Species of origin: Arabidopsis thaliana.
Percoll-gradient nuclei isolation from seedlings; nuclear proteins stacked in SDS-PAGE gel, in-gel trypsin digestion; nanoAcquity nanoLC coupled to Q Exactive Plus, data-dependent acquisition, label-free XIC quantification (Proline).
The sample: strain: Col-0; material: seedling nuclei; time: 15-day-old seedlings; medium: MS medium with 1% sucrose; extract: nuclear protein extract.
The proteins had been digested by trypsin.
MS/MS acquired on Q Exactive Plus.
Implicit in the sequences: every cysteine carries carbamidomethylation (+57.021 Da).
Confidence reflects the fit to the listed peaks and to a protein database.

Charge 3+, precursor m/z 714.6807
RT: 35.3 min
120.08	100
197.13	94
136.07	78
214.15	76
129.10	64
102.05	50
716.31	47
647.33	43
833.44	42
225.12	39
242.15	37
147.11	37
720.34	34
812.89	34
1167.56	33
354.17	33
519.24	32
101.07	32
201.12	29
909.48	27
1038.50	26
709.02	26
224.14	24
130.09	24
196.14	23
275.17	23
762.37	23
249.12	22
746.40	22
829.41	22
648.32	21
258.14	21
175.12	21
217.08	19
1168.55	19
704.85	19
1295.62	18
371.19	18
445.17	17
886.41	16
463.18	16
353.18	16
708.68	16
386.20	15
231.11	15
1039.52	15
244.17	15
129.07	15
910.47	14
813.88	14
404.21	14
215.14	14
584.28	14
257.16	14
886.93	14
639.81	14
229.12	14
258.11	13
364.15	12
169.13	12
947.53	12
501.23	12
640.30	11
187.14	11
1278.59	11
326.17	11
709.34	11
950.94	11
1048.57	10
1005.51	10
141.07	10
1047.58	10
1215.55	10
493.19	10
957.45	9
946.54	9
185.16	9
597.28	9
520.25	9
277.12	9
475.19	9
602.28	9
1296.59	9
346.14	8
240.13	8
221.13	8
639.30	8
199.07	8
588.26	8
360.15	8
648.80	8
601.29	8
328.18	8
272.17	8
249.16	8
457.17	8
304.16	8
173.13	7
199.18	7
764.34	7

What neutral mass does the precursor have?
From (m/z − 1.00728) × 3 we get 2141.020 Da.

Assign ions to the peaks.
y1: 147.11
y2: 275.17
y3: 404.21
y4: 519.24
y5: 647.33
y6: 746.40
y7: 909.48
y8: 1038.50
y9: 1167.56
y9^2+: 584.28
y10: 1295.62
y10^2+: 648.32
y11^2+: 704.85
y12^2+: 762.37
y13^2+: 812.89
y14^2+: 886.41
y15^2+: 950.94
b2: 242.15
b3: 371.19
y1-18: 129.10
y1-17: 130.09
y2-18: 257.16
y2-17: 258.14
y3-18: 386.20
y10-17: 1278.59
y10-18^2+: 639.30
y10-17^2+: 639.81
b2-18: 224.14
b2-17: 225.12
b3-18: 353.18
b3-17: 354.17
b4-17: 501.23
b5-18: 601.29
b5-17: 602.28
b6-18: 716.31
b7-18: 829.41
b8-18: 957.45
b10-18: 1215.55
a1: 101.07
a2: 214.15
prec-18^3+: 708.68
prec-17^3+: 709.02
internal-DI-28: 201.12
internal-TD: 217.08
internal-FT-28: 221.13
internal-DI: 229.12
internal-FT-18: 231.11
internal-FT: 249.12
internal-QE: 258.11
internal-EF: 277.12
internal-FTD-18: 346.14
internal-FTD: 364.15
imm. E: 102.05
imm. F: 120.08
imm. Y: 136.07

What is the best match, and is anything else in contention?
QLEFTDIQEEYVKDEQK
Reliability: 99%
Not ruled out: none

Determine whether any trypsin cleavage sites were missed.
Missed cleavages: 1; C-terminal to K13.

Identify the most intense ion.
That peak, m/z 120.08, is imm. F: the immonium ion of phenylalanine.

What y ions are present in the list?
y1, y2, y3, y4, y5, y6, y7, y8, y9, y10, y11, y12, y13, y14 and y15.